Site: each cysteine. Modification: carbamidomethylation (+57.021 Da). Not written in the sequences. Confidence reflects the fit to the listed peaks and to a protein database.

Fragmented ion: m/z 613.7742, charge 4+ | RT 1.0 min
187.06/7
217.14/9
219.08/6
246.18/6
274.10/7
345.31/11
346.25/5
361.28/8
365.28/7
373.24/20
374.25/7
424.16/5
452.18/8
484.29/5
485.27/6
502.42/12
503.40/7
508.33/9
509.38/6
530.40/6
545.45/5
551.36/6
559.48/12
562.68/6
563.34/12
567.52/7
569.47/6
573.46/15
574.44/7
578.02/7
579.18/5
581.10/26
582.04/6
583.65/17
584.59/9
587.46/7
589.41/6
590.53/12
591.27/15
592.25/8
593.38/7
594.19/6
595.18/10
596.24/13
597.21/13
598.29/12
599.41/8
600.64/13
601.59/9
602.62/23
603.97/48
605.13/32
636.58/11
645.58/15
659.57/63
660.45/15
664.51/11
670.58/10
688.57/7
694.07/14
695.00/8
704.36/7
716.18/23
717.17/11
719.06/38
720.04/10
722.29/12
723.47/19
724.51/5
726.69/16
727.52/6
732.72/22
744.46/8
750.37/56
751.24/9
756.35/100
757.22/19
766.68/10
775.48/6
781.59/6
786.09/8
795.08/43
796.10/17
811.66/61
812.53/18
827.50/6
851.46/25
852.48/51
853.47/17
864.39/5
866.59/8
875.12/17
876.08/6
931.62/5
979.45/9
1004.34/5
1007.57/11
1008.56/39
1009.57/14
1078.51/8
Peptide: GEADAM[Oxidation]ICGTIGDYHEHFSVVK (very strong, 99%)
Molecular formula: C105H158N28O36S2 | Mass error: -6.4 ppm | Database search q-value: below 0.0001 | Stretches of unproven order: G1-E2, A3-D4, T10-I11, G12-D13, Y14-S19, V21-K22
Marked peaks:
  187.06 b2
  246.18 y2
  345.31 y3
  373.24 b4
  559.48 b11-H2O²⁺
  573.46 y9²⁺
  591.27 b6
  592.25 b6 13C
  659.57 y11²⁺
  670.58 y17³⁺
  704.36 b7
  716.18 y12²⁺ or y6
  756.35 y20³⁺
  766.68 y13²⁺
  795.08 y14²⁺
  827.50 y7-H2O
  864.39 b8
  875.12 y15²⁺
  931.62 y16²⁺
  1004.34 b10-H2O

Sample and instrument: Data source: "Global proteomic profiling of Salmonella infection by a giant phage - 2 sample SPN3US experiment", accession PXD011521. The protease here was trypsin. Tandem mass spectra were obtained on LTQ Orbitrap Velos. Low-resolution MS/MS; allow 0.5 m/z on fragment masses.